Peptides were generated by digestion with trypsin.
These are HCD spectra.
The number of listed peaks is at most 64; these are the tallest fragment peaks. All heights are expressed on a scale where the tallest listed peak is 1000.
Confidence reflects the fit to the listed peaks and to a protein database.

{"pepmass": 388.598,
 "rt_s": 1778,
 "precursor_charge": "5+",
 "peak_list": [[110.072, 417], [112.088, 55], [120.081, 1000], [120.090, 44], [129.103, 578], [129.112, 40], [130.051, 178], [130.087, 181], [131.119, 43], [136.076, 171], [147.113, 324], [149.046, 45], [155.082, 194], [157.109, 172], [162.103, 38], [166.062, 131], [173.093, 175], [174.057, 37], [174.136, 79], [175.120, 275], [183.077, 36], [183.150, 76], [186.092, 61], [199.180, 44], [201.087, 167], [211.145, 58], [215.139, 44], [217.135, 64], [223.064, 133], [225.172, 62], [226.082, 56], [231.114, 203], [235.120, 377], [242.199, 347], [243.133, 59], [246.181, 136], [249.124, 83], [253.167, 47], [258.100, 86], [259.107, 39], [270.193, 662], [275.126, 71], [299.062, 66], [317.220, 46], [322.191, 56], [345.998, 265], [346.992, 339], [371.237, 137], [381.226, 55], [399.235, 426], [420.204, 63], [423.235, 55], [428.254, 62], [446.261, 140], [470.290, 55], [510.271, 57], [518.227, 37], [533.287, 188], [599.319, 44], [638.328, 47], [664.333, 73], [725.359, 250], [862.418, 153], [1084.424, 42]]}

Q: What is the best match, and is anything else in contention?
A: RLEAEFPPHHSQSTFR
Estimated confidence: 0.99

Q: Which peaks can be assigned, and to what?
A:
m/z 110.07: immonium H
m/z 112.09: immonium R-NH3
m/z 120.08: immonium F
m/z 129.11: a1
m/z 157.11: y1-H2O
m/z 173.09: int EA-CO
m/z 175.12: y1
m/z 183.08: int EA-H2O
m/z 201.09: int EA
m/z 215.14: int LE-CO
m/z 231.11: int TF-H2O
m/z 235.12: int PH
m/z 242.20: a2
m/z 243.13: int LE
m/z 249.12: int TF
m/z 253.17: b2-NH3
m/z 270.19: b2
m/z 275.13: int HH
m/z 322.19: y2
m/z 371.24: a3
m/z 381.23: b3-H2O
m/z 399.24: b3
m/z 423.24: y3
m/z 510.27: y4
m/z 599.32: b5
m/z 638.33: y5
m/z 725.36: y6
m/z 862.42: y7

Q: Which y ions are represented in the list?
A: y1, y2, y3, y4, y5, y6 and y7.